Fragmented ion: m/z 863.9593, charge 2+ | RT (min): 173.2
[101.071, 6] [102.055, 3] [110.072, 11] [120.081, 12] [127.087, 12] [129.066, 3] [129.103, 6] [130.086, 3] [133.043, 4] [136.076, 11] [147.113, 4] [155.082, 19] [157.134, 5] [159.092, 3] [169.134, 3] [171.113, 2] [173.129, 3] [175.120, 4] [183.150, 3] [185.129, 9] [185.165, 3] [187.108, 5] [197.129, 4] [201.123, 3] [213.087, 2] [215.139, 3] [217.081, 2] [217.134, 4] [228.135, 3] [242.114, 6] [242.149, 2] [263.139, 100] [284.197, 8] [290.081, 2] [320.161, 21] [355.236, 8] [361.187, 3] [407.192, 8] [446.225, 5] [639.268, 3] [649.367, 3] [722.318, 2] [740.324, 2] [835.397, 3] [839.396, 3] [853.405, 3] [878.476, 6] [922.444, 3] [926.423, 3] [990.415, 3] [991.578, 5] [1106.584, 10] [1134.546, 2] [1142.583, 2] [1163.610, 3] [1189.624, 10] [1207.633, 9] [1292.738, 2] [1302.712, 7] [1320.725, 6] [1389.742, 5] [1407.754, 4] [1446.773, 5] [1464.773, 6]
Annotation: 263.139: y2 +PF, 320.161: y3 +G, 407.192: y4 +S, 185.129: b2 +AL, 284.197: b3 +V, 355.236: b4 +A, 878.476: b9, 1106.584: b11 +LD, 1207.633: b12 +T, 1320.725: b13 +I, 1407.754: b14 +S, 1464.773: b15 +G, 1189.624: b12-18, 1302.712: b13-18, 1389.742: b14-18, 1446.773: b15-18, 157.134: a2, 127.087: internal GP-28, 155.082: internal GP, 171.113: internal VA, 173.129: internal IS-28, 197.129: internal TI-18, 201.123: internal IS, 215.139: internal TI, 217.081: internal DT, 242.114: internal SGP, 242.149: internal AIG, 110.072: imm H, 120.081: imm F
Interpretation: ALVAIGTHDLDTISGPF
Confidence: more likely than not, 65%
Alternative assignments: ALVAIGTHDLDTLSGPF (less likely, 25%)
Neutral mass: 1725.904 Da

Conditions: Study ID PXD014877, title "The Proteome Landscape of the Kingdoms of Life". Sample conditions: organism: Gallus gallus; fraction: high-pH fraction 7. Peptides were produced with trypsin as the protease. Spectra were recorded on Q Exactive using HCD fragmentation.